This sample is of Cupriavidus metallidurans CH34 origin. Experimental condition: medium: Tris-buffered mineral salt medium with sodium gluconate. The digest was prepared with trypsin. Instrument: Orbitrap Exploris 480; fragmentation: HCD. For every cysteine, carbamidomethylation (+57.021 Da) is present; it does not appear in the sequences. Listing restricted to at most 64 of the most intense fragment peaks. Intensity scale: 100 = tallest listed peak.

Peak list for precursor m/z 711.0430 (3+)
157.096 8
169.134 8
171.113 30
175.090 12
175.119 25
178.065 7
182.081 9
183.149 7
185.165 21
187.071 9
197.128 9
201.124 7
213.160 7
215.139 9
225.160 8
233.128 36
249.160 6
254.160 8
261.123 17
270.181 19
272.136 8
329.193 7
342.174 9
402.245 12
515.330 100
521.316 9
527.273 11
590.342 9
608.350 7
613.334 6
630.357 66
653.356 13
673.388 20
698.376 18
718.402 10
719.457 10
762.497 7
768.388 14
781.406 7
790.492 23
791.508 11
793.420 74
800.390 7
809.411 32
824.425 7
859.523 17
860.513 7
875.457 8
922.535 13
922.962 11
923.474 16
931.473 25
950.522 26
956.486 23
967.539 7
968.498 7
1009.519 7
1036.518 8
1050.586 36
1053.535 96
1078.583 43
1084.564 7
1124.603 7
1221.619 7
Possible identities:
1) LGVPRPVACQPYYN(deam)LLNR: confident
Modified residues: deamidation on N14 | Elemental formula: C96H151N27O26S | Calculated mass: 2130.1044 Da | Cleavages seen: 13 of 17 | From protein: Aldo/keto oxidoreductase, NADP-binding (mocA, Q1LAP0) | Location: 171-188 | Species: Cupriavidus metallidurans | Neutral mass: 2130.107 Da | Order not shown by the fragments: P4-V7, L16-N17
Annotated peaks:
157.096 8 int(GV)
169.134 8 int(VP-CO)
171.113 30 b2
175.090 12 ?
175.119 25 y1
178.065 7 ?
182.081 9 ?
183.149 7 ?
185.165 21 ?
187.071 9 ?
197.128 9 int(VP)
201.124 7 ?
213.160 7 ?
215.139 9 ?
225.160 8 ?
233.128 36 int(PY-CO)
249.160 6 ?
254.160 8 int(PR)
261.123 17 int(PY)
270.181 19 b3
272.136 8 y2-NH3
329.193 7 ?
342.174 9 ?
402.245 12 y3
515.330 100 y4
521.316 9 int(PRPVA)
527.273 11 y8++
590.342 9 ?
608.350 7 ?
613.334 6 y5-NH3
630.357 66 y5
653.356 13 ?
673.388 20 ?
698.376 18 ?
718.402 10 ?
719.457 10 b7
762.497 7 a8
768.388 14 ?
781.406 7 ?
790.492 23 b8
791.508 11 ?
793.420 74 y6
800.390 7 b14-NH3++
809.411 32 ?
824.425 7 ?
859.523 17 ?
860.513 7 ?
875.457 8 ?
922.535 13 a9
922.962 11 y15-NH3++
923.474 16 ?
931.473 25 y15++
950.522 26 b9
956.486 23 y7
967.539 7 ?
968.498 7 ?
1009.519 7 y17++
1036.518 8 y8-NH3
1050.586 36 a10
1053.535 96 y8
1078.583 43 b10
1084.564 7 ?
1124.603 7 ?
1221.619 7 ?